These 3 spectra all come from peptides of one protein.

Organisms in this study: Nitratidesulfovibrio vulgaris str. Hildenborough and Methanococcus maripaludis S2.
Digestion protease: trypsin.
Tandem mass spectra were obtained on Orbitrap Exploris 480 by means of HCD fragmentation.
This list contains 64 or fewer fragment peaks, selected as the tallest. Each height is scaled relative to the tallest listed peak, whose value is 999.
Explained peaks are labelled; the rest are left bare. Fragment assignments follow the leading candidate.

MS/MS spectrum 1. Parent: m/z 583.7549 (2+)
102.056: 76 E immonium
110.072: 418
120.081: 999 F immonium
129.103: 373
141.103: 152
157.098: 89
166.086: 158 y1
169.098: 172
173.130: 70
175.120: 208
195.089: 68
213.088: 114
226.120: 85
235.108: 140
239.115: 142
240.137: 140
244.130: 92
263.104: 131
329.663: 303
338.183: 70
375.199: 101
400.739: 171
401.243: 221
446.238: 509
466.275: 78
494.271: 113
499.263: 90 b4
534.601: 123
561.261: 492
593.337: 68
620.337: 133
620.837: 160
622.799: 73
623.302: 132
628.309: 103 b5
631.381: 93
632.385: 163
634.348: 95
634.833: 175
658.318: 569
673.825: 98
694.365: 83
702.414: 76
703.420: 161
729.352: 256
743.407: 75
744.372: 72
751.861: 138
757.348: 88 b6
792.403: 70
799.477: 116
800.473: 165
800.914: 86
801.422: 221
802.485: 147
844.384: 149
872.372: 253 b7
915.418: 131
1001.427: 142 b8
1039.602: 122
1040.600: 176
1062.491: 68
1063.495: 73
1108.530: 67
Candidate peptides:
1. RQDVEEDEF: 99%
Probably mixed in: VGVTHVELHTGHFADAPDAAER/4 at m/z 583.04, with b2 157.098, y1 175.120, y3 375.199, y4 446.238, b5 494.271, y5 561.261, b6 593.337, y6 658.318, y7 729.352, y8 844.384, y9 915.418, y10 1062.491

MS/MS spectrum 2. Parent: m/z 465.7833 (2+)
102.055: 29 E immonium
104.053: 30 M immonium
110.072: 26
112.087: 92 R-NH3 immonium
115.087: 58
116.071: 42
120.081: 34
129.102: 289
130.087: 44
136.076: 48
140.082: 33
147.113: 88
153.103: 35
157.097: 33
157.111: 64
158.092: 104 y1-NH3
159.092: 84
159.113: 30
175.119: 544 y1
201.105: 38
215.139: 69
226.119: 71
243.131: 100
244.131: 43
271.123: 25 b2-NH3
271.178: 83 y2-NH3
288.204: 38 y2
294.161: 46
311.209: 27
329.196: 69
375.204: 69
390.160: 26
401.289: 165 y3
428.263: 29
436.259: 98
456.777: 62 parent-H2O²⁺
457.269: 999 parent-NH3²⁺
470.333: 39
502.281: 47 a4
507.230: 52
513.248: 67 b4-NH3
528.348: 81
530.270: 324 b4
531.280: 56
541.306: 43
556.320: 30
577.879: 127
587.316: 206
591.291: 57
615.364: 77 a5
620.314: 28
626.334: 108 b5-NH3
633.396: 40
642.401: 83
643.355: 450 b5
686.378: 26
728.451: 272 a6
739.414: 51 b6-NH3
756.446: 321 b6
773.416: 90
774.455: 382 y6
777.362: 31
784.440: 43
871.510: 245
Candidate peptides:
1. RMLELIR: 95%

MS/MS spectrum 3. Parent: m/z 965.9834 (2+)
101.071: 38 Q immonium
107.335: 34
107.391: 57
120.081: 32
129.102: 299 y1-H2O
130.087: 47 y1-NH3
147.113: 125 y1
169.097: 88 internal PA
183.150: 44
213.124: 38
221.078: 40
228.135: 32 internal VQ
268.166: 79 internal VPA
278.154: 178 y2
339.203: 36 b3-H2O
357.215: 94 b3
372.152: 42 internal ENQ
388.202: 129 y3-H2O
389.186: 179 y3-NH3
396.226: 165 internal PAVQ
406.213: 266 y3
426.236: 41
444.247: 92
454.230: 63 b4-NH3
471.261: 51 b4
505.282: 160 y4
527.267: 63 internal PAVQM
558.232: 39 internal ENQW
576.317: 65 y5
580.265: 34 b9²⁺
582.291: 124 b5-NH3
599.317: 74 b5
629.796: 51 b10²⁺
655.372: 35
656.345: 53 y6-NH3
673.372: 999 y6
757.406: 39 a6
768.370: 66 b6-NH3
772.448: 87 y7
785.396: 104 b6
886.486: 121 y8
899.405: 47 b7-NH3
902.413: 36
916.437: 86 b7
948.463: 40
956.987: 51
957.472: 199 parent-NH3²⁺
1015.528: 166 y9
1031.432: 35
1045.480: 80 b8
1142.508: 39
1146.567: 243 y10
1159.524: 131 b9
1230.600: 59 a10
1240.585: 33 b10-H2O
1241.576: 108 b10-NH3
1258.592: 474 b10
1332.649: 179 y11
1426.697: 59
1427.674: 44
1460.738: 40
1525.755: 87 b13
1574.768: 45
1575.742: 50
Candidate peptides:
1. KVENQWMENVPAVQMK: 99%

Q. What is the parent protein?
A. Conserved hypothetical archaeal protein (MMP1721, Q6LWI8, Methanococcus maripaludis).

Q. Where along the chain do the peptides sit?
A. RMLELIR (96-102), KVENQWMENVPAVQMK (197-212), RQDVEEDEF (254-262).

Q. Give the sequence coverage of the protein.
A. 12% coverage, from 32 of 262 residues.